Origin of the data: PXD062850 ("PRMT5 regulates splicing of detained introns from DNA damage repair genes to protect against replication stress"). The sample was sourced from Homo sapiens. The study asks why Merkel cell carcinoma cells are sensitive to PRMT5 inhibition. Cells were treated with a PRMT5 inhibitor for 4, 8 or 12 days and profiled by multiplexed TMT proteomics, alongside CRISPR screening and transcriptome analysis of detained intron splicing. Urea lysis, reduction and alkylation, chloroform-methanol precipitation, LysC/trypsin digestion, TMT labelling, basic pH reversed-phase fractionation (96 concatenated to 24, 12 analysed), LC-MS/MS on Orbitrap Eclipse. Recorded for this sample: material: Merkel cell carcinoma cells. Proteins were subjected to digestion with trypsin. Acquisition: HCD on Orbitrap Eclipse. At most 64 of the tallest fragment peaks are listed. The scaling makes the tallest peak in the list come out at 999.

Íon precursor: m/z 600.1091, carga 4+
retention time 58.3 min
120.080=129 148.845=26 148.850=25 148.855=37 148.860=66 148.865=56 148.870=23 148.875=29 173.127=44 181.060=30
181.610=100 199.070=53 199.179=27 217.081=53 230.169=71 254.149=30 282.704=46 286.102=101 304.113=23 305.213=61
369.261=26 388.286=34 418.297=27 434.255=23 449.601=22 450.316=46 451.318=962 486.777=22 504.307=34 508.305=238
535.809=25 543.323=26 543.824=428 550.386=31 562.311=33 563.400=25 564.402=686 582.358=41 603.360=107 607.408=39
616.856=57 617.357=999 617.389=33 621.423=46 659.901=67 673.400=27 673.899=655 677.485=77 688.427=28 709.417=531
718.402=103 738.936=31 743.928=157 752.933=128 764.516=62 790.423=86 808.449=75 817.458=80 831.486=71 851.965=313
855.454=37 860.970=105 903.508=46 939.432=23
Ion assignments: y1+ 451.32; y2+ 564.40; y2++ 282.70; y3+ 677.49; y4+ 764.52; b1++ 369.26; b3++ 508.31; b4++ 543.82; b5++ 617.36; b6++ 673.90; b7++ 709.42; b8++ 752.93; b9++ 817.46; b10++ 860.97; b8-H2O++ 743.93; b9-H2O++ 808.45; b10-H2O++ 851.97; internal SE-H2O 199.07; internal SE 217.08; internal SES-H2O 286.10; internal SES 304.11; imm F 120.08; intact tag 305.21
Top hit: (+304.21)-K(+304.21)YDAFLASESLIK(+304.21)
Probability correct: 0.99
Modified residues: a TMTpro tag on the N-terminus, a TMTpro tag on K1 and a TMTpro tag on K13 | Calculated mass: 2396.4137 Da | Precursor mass error: -2.7 ppm | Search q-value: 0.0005 | Protein match: Large ribosomal subunit protein uL1 (RPL10A, P62906) | Species: Homo sapiens | Residues the ladder does not order: Y2-D3